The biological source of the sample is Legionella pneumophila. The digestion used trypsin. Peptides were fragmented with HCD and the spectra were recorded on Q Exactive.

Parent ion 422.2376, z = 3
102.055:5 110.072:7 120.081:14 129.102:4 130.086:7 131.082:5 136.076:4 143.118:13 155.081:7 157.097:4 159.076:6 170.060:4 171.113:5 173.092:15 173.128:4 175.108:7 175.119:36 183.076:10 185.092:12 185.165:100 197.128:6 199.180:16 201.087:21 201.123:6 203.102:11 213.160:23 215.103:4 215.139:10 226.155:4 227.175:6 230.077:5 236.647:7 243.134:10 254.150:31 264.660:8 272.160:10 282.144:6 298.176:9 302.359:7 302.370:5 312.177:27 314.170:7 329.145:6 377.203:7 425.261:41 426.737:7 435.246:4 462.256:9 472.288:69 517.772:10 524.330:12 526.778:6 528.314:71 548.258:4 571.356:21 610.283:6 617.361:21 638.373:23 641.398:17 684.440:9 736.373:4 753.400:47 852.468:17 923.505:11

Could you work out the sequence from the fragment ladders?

The 3+ precursor at m/z 422.2376 corresponds to a neutral mass of 1263.691 Da.

y series read C-terminus first; origin at water plus a proton (19.018):
y1 175.119: +156.101 = R
y2 312.177: +137.058 = H
y3 425.261: +113.084 = L/I
y4 524.330: +99.069 = V
y5 638.373: +114.043 = N
y6 753.400: +115.027 = D
y7 852.468: +99.068 = V
y8 923.505: +71.037 = A
Interval from the last y ion to the full peptide (MH+): 341.19 = a gap, not read here

Putting the steps together: [341.19]AVDNVLHR. This is not a full sequence. L = Leu or Ile.

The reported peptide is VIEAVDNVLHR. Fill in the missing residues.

VIE weighs 341.195, for the gap of 341.19.
The whole peptide comes to 1263.694 Da, against 1263.691 measured.

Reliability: 99%
Annotation:
185.165 → a2
753.400 → y6
425.261 → y3
175.119 → y1
312.177 → y2
213.160 → b2
638.373 → y5
201.087 → int. EA
852.468 → y7
173.092 → int. EA-CO
143.118 → int. AV-CO
524.330 → y4
923.505 → y8
517.772 → y9-H2O++
215.139 → int. IE-CO
243.134 → int. IE
183.076 → int. EA-H2O
462.256 → y8++
377.203 → y6++
426.737 → y7++
314.170 → int. IEA
110.072 → imm(H)
329.145 → int. VDN
526.778 → y9++
171.113 → int. AV
230.077 → int. DN
102.055 → imm(E)
215.103 → int. VD
736.373 → y6-NH3